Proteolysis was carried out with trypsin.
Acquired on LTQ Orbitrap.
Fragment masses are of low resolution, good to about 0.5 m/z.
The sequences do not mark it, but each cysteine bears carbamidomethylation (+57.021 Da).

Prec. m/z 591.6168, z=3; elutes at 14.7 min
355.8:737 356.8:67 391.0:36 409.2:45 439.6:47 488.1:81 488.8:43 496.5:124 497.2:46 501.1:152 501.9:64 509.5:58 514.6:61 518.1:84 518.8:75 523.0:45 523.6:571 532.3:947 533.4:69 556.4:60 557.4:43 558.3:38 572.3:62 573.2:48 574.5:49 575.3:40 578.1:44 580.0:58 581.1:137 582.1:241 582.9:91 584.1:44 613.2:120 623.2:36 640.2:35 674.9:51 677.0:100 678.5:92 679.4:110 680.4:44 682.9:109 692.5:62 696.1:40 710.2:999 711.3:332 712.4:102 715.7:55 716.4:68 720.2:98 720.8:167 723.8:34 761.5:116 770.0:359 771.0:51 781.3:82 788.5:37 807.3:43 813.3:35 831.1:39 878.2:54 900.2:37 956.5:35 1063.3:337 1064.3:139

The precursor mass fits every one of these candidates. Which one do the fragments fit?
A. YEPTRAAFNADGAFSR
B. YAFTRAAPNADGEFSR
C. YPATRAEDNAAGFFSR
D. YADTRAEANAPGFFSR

Answer D: YADTRAEANAPGFFSR. b and y ions with a match: 4 for A, 13 for B, 7 for C and 19 for D.

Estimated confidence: 0.99
Peak labels: y6 2+ = 355.8, y3 = 409.2, b9 2+ = 496.5, b10-H2O 2+ or b10-NH3 2+ = 523.6, b10 2+ = 532.3, b11 2+ = 581.1, y5 = 613.2, b13 2+ = 682.9, y6 = 710.2, y6 M+1 = 711.3, y14 2+ = 770.0, y7 = 781.3, b7 = 807.3, b10 = 1063.3, b10 M+1 = 1064.3